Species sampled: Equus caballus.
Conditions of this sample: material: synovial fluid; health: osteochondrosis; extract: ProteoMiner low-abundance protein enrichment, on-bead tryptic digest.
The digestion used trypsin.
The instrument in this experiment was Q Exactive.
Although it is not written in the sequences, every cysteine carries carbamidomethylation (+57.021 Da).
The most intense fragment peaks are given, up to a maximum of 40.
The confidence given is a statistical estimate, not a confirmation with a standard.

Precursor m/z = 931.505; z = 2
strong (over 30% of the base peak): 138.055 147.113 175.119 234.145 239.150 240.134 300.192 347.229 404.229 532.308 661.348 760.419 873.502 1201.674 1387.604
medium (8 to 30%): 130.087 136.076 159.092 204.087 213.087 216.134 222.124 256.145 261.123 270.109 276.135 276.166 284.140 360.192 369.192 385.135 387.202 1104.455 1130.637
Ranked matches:
1. QKFQEAEKLVENALSK (prob. 0.99)
Calculated monoisotopic mass: 1860.9945 Da; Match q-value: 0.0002
What each peak is:
147.113: y(1)+
234.145: y(2)+
347.229: y(3)+
532.308: y(5)+
661.348: y(6)+
760.419: y(7)+
873.502: y(8)+
1130.637: y(10)+
404.229: b(3)+
130.087: y(1)-NH3+
216.134: y(2)-H2O+
239.150: b(2)-H2O+
240.134: b(2)-NH3+
387.202: b(3)-NH3+
276.135: internal-FQ